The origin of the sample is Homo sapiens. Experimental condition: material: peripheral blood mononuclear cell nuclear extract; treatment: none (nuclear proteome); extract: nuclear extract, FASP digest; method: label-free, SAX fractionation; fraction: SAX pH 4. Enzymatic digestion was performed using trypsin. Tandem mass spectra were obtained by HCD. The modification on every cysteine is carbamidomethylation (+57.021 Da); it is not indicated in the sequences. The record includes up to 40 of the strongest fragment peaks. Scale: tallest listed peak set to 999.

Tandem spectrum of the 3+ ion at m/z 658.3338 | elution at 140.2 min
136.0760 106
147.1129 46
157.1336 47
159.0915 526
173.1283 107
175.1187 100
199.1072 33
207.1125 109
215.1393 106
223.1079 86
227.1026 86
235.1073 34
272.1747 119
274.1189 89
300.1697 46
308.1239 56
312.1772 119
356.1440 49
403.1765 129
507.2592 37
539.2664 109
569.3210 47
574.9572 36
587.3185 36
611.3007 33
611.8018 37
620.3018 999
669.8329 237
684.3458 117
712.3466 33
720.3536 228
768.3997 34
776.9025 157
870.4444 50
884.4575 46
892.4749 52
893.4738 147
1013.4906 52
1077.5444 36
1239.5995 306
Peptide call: FSWLTVPEESLDKEHR
Conf.: 99%
Not ruled out: none found
Modified residues: none
Elemental formula: C89H133N23O28
Error: +5.3 ppm
Bond coverage: 11 of 15
Protein match: T cell receptor gamma constant 2 (TRGC2, P03986)
Residues: 72-87
Taxon: Homo sapiens
Order taken from the database: F1-S2, P7-E8, S10-L11, K13-E14
Annotated peaks:
m/z 159.09: immonium W
m/z 175.12: y1
m/z 199.11: int(PE-28)
m/z 207.11: a2
m/z 215.14: int(LT)
m/z 227.10: int(PE)
m/z 235.11: b2
m/z 272.17: int(WL-28)
m/z 274.12: int(SW)
m/z 300.17: int(WL)
m/z 312.18: y2
m/z 356.14: int(PEE)
m/z 403.18: b3-18
m/z 507.26: y8(2+)
m/z 569.32: y4
m/z 611.30: y10-18(2+)
m/z 611.80: y10-18(2+) 13C
m/z 620.30: y10(2+)
m/z 669.83: y11(2+)
m/z 684.35: y5
m/z 720.35: y12(2+)
m/z 768.40: y13-17(2+)
m/z 776.90: y13(2+)
m/z 884.46: y7
m/z 1013.49: y8
m/z 1239.60: y10